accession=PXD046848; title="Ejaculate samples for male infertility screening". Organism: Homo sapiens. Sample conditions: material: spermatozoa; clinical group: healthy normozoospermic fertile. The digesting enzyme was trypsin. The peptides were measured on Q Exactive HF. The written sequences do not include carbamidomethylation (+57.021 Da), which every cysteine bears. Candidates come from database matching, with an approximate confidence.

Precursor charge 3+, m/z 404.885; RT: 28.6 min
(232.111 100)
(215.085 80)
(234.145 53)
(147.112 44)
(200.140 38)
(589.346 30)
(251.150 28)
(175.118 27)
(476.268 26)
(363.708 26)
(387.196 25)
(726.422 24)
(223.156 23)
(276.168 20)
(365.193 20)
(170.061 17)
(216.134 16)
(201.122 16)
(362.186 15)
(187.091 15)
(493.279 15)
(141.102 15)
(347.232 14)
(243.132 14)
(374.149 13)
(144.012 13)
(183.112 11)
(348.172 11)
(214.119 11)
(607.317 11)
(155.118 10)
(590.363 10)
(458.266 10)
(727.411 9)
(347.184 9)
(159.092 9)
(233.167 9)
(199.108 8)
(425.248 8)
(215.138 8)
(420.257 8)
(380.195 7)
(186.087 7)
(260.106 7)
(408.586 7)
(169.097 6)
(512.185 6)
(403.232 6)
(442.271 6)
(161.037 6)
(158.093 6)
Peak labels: 147.112 y1, 216.134 y2-H2O, 232.111 a2, 234.145 y2, 260.106 b2, 347.232 y3, 363.708 y6^2, 365.193 int NLH, 374.149 b3, 380.195 int HIE, 420.257 y7^2, 458.266 y4-H2O, 476.268 y4, 493.279 int LHIE, 589.346 y5, 726.422 y6
Best match: CVNLHIEISK, probability 99%
PTMs: only the fixed ones
Share of listed intensity explained: 44%
From protein: F-actin-capping protein subunit alpha-3 (CAPZA3, Q96KX2)
Taxon: Homo sapiens
Observed mass: 1211.633 Da